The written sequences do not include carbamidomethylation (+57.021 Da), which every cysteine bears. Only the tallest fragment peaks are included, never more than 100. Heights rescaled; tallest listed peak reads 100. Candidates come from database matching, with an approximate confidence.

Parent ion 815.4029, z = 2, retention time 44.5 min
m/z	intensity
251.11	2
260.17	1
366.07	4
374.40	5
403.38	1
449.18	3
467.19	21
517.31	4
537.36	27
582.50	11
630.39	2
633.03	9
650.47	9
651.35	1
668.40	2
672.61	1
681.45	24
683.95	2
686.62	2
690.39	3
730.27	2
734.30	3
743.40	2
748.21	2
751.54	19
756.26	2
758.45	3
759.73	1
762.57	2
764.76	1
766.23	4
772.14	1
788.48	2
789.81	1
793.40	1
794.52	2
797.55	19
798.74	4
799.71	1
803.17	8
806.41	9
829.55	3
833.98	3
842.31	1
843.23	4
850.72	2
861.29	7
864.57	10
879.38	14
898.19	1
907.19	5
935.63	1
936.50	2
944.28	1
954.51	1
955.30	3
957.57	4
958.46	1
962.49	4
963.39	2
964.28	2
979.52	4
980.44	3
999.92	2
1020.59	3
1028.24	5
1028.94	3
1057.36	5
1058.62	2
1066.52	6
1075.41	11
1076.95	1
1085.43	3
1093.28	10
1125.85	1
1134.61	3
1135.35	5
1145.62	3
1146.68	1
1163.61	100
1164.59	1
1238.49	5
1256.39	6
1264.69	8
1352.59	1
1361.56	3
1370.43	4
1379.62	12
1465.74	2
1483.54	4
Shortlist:
1. SYDTPSDLTIYNLK [0.99]
Theoretical neutral mass: 1628.7934 Da
Error: -1.3 ppm
Matched intensity: 69%
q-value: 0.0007
Precursor neutral mass: 1628.791 Da
Cleavage: one end was not made by the enzyme
Stretches of unproven order: S1-Y2
Identified fragments:
366.07 → b3
374.40 → y3
449.18 → b4-H2O
467.19 → b4
537.36 → y4
582.50 → y10++
633.03 → y11++
650.47 → y5
681.45 → y12-H2O++
690.39 → y12++
748.21 → b7-H2O
751.54 → y6
766.23 → b7
806.41 → precursor-H2O++
861.29 → b8-H2O
864.57 → y7
879.38 → b8
979.52 → y8
1066.52 → y9
1075.41 → b10-H2O
1093.28 → b10
1145.62 → y10-H2O
1163.61 → y10
1164.59 → y10 isotope
1238.49 → b11-H2O
1256.39 → b11
1264.69 → y11
1361.56 → y12-H2O
1370.43 → b12
1379.62 → y12
1483.54 → b13

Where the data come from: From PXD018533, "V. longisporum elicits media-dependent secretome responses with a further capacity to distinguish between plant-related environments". Sample source (organism): Verticillium longisporum. The sample: strain: Vl43; material: culture supernatant (exoproteome); medium: simulated xylem medium; time: 4 days in test medium after 4 days pre-culture. The sample was digested using trypsin. How were the spectra acquired? On LTQ Orbitrap Velos, using CID. Fragment tolerance: 0.5 m/z.